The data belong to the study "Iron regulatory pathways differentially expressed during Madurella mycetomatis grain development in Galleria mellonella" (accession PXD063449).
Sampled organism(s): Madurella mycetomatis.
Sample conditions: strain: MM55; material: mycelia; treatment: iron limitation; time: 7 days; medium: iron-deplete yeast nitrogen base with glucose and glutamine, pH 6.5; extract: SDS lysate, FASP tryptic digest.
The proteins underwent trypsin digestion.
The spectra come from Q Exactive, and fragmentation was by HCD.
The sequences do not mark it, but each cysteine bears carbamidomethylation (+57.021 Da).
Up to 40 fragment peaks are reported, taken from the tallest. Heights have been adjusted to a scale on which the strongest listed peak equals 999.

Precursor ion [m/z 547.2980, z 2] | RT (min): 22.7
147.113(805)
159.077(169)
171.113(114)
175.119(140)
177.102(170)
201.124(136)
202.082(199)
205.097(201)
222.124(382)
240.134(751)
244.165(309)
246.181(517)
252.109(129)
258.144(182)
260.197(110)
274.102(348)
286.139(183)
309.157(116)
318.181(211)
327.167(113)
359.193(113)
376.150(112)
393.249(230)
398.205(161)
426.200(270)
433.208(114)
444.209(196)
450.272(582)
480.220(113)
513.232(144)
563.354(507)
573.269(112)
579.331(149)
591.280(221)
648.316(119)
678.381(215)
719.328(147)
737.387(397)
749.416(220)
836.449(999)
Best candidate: EKSADIGFVK, probability 0.99
PTMs: none
Formula: C49H80N12O16
Calculated mass: 1092.5815 Da
Matched intensity: 67%
Cleavages seen: 8 of 9
Source protein: 40S ribosomal protein S29 (MMYC01_203542, A0A175WBB6)
Location: 45-54
Order not shown by the fragments: E1-K2
What each peak is:
y1: 147.113
internal SA: 159.077
internal IG: 171.113
internal GF-CO: 177.102
internal GF: 205.097
b2-H2O: 240.134
y2: 246.181
b2: 258.144
internal SAD: 274.102
internal DIG: 286.139
internal IGF: 318.181
b3-H2O: 327.167
y3: 393.249
b4-H2O: 398.205
internal DIGF: 433.208
y4: 450.272
b5-H2O: 513.232
y5: 563.354
y6: 678.381
y7: 749.416
y8: 836.449